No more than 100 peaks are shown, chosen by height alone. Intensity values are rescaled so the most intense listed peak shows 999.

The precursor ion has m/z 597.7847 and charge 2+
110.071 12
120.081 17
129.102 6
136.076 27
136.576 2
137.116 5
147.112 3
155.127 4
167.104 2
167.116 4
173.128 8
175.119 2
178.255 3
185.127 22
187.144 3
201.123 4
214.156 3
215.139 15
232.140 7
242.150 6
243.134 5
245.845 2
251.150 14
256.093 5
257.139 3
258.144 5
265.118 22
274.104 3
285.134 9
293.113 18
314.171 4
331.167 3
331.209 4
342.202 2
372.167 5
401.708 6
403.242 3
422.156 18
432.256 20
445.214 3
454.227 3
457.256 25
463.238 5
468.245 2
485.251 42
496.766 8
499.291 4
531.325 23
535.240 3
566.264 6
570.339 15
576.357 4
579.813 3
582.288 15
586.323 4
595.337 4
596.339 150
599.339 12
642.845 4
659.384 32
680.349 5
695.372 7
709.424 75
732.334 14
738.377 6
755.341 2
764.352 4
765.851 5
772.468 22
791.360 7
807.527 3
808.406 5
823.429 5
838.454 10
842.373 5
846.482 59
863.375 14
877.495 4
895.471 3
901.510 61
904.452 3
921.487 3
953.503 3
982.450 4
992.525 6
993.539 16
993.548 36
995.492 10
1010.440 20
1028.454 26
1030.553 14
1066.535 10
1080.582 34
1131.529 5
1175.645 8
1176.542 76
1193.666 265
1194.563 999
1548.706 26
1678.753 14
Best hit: R(+10)WSYEMFR(+10) (70%)
Precursor neutral mass: 1193.555 Da
Fragment matches:
- imm F, 120.081
- imm Y, 136.076
- y1-H2O, 167.116
- y1, 185.127
- y3, 463.238
- b5, 732.334
- y5, 755.341
- y6, 842.373
- b6, 863.375
- a7, 982.450
- b7, 1010.440
- y7, 1028.454
- prec, 1194.563

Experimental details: The specimen is from Homo sapiens. The digesting enzyme was trypsin. These spectra were measured on Orbitrap Fusion Lumos. Fragments with a clear isotope pattern were recalculated as singly charged ions.